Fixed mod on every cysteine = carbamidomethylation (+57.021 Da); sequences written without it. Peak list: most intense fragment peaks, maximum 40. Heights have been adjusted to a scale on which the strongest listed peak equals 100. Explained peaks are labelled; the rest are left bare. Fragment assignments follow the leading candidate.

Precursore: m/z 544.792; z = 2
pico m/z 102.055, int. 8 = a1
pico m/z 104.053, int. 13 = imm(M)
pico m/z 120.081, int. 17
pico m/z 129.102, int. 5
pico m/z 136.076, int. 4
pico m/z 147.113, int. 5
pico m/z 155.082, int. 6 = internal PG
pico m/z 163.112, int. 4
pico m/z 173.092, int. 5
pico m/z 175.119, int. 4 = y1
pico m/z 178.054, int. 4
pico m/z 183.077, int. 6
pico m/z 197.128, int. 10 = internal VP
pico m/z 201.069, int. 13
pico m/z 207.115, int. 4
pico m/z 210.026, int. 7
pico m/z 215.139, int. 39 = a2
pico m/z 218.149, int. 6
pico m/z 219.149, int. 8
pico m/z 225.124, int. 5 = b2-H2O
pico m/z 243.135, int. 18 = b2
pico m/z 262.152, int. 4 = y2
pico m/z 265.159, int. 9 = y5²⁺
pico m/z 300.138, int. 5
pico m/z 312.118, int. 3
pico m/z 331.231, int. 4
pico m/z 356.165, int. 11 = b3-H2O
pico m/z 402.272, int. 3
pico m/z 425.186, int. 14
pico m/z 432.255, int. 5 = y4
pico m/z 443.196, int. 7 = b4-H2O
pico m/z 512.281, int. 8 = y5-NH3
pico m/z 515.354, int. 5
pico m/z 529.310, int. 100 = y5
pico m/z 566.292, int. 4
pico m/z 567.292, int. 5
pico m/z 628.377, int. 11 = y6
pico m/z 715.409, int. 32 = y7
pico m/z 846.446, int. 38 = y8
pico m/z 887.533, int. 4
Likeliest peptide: ELMSVPGISR 0.99
PTMs: none | Chemical formula: C46H81N13O15S | Matched intensity: 71% | Bond coverage: 7 of 9 | Precursor neutral mass: 1087.569 Da | Residues the ladder does not order: E1-L2, G7-I8

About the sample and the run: Enzyme: trypsin. Which instrument and fragmentation? Q Exactive and HCD.